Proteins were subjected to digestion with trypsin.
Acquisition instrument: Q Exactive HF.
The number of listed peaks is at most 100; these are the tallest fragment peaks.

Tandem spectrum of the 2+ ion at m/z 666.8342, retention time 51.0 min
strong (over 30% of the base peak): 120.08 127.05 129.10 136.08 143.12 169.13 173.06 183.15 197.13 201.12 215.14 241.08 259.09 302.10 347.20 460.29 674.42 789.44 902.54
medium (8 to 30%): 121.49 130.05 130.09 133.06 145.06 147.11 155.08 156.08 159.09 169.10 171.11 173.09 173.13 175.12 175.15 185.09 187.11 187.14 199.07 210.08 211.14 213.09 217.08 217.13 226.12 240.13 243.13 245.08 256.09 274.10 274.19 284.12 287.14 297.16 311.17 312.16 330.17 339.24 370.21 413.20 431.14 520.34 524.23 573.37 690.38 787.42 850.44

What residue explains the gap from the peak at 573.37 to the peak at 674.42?
Observed 101.05, residue mass 101.05, matched to threonine (T).

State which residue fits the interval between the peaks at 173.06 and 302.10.
The spacing of 129.04 matches glutamate (E), whose residue mass is 129.04.

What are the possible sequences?
GDEELDTLIRAT
Est. probability: 0.99

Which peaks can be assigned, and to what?
145.06,a2+
173.06,b2+
173.09,y2-H2O+
274.10,a3+
302.10,b3+
347.20,y3+
431.14,b4+
460.29,y4+
573.37,y5+
674.42,y6+
789.44,y7+
902.54,y8+

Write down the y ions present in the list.
y3, y4, y5, y6, y7 and y8.

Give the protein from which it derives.
Histone H2A.Z (htz1, Q4WE68, Aspergillus fumigatus), residues 99 to 110 (shared; other genes: 2).

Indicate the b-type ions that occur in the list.
b2, b3 and b4.

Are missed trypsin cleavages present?
The peptide has 1, after R10.